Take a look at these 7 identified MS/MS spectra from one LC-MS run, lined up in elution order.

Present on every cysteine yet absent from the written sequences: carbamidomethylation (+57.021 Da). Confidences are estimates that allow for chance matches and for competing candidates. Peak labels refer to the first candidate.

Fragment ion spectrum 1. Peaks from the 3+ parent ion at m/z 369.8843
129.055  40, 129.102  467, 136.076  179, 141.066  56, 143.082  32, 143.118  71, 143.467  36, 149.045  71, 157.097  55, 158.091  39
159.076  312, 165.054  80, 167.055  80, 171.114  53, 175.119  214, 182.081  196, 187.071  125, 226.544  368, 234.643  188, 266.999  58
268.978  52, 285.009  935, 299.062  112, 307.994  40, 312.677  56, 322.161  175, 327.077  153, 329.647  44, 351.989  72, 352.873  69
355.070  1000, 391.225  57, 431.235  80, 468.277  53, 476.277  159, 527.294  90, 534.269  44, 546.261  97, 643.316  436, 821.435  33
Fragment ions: y1 175.119; y3 468.277; y3++ 234.643; y6++ 391.225; y8++ 476.277; b2 157.097; y1-NH3 158.091; a2 129.102
Top hit: GVGIVVDHRR
ID confidence: 90%
Precursor error: +0.2 ppm | Stretches of unproven order: G1-V2, G3-I4, V5-D7, H8-R9

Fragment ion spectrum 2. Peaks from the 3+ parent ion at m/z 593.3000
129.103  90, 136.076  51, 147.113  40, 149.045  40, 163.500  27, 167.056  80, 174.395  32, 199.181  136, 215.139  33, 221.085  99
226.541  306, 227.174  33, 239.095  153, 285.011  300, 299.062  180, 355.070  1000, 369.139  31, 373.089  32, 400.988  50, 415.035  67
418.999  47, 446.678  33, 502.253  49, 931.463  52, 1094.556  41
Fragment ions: y1 147.113; y4 502.253; y8 931.463; y9 1094.556; b2 227.174; y1-H2O 129.103; a2 199.181; imm(Y) 136.076
Top hit: LLEQEAYATEKPEEK
ID confidence: 90%
Precursor error: +0.0 ppm | Stretches of unproven order: E3-A6, A8-K11, P12-E14

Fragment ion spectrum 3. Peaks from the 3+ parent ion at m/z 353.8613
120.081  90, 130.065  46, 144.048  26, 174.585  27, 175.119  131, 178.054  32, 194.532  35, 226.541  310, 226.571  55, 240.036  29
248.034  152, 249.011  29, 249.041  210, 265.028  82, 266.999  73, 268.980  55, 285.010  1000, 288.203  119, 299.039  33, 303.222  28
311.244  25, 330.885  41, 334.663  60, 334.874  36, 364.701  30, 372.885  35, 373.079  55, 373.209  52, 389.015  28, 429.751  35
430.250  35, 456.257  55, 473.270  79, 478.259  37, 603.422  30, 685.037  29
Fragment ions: y1 175.119; y2 288.203; y5++ 373.209; y6++ 429.751; y7++ 473.270; y6++ isotope 430.250
Top hit: NSLRDWIR
ID confidence: 90%
Precursor error: -0.1 ppm | Stretches of unproven order: R4-W6

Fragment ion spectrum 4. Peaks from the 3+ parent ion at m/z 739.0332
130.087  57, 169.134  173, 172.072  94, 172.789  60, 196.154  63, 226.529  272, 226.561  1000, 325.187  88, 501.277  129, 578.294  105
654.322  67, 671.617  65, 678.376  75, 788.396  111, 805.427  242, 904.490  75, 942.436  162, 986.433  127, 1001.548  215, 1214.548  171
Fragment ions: y5 578.294; y7 805.427; y8 904.490; y9 1001.548; y9++ 501.277; b2 172.072; b10 986.433; b12 1214.548; y1-NH3 130.087; y7-NH3 788.396; int. PVQ 325.187
Top hit: NGTPSHTYGALDPVQVTQMAK
ID confidence: 90%
Precursor error: +1.7 ppm | Stretches of unproven order: N1-G2, T3-A10, L11-D12, Q15-V16, T17-K21

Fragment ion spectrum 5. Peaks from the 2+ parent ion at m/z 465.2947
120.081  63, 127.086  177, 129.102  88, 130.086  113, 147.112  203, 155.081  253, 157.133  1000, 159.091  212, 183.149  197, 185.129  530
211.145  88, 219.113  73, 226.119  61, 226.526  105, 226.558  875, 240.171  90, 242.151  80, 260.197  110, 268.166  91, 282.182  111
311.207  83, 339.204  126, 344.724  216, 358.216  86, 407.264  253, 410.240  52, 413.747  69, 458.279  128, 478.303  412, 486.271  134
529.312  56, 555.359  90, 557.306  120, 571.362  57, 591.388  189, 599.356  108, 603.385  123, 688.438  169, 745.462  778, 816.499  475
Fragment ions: y1 147.112; y2 260.197; y3 407.264; y4 478.303; y5 591.388; y6 688.438; y6++ 344.724; y7 745.462; y8 816.499; b2 185.129; b3 242.151; b4 339.204; y1-H2O 129.102; y1-NH3 130.086; a2 157.133; a4 311.207; int. GP-CO 127.086; int. GP 155.081; int. PI-CO 183.149; int. PI 211.145; int. AF 219.113; int. AGP 226.119; int. GPI 268.166; int. PIA 282.182; imm(F) 120.081
Top hit: LAGPIAFLK
ID confidence: 99%
Precursor error: +0.3 ppm | Stretches of unproven order: none

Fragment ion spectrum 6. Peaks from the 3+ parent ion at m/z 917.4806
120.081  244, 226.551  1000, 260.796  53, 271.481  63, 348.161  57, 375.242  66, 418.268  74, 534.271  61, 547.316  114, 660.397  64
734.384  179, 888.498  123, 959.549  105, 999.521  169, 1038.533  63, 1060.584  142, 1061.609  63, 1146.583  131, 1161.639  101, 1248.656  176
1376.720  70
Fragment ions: y4 418.268; y5 547.316; y6 660.397; y8 888.498; y9 959.549; y10 1060.584; y11 1161.639; y12 1248.656; y13 1376.720; b7 734.384; b10 999.521; b11 1146.583; imm(F) 120.081
Top hit: LSPIHADPPAFVEQSTTAEVLETGIK
ID confidence: 90%
Precursor error: +0.9 ppm | Stretches of unproven order: L1-D7, P8-A10, V12-E13, E19-V20, T23-K26

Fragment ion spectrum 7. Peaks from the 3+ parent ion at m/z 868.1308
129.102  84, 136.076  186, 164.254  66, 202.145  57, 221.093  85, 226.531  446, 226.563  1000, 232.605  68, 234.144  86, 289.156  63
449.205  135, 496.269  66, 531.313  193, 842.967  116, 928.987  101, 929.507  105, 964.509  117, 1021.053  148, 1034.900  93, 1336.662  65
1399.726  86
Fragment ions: y2 234.144; y5 531.313; y16++ 842.967; y18++ 928.987; y19++ 964.509; y20++ 1021.053; b2 221.093; b4 449.205; y1-H2O 129.102; imm(Y) 136.076
Top hit: YGLDLLAGDVRDNVTAGVLEPTVSK
ID confidence: 90%
Precursor error: +2.1 ppm | Stretches of unproven order: Y1-G2, L3-D4, G8-D9, V10-E20, P21-V23, S24-K25

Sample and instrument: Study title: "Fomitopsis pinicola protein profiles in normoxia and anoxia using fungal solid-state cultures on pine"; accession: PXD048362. organism=Fomitopsis pinicola. Proteins were subjected to digestion with trypsin. Measurements were performed with Orbitrap Exploris 480 as the instrument.